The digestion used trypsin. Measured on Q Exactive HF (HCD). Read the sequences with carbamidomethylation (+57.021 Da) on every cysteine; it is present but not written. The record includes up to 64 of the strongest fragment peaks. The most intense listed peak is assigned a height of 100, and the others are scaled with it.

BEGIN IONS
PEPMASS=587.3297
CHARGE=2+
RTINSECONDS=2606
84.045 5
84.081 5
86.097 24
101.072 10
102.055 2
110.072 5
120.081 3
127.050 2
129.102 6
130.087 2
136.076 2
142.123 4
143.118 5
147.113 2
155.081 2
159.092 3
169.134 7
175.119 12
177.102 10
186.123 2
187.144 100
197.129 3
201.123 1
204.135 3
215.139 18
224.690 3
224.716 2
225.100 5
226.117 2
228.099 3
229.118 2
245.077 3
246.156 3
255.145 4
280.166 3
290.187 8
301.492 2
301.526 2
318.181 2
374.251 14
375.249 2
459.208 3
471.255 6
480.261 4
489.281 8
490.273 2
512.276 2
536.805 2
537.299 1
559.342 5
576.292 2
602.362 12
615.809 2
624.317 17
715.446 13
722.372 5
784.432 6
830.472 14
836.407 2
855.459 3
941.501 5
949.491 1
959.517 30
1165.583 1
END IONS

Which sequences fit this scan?
TIEDLLDKAR
Est. probability: 99%

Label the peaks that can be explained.
84.045 immonium E-H2O, 84.081 immonium K-NH3, 86.097 immonium L/I, 102.055 immonium E, 175.119 y1, 187.144 a2, 197.129 b2-H2O, 201.123 internal-DL-CO, 215.139 b2, 229.118 internal-DL, 245.077 internal-ED, 246.156 y2, 374.251 y3, 459.208 b4, 471.255 y8-H2O²⁺, 480.261 y8²⁺, 489.281 y4, 536.805 y9²⁺, 602.362 y5, 715.446 y6, 830.472 y7, 941.501 y8-H2O, 959.517 y8

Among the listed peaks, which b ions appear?
b2 and b4.

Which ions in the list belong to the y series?
y1, y2, y3, y4, y5, y6, y7, y8 and y9.

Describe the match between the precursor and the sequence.
Taking 587.3273 as the calculated m/z, the error equals +4.0 ppm.

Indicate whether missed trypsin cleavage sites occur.
1 missed: after K8.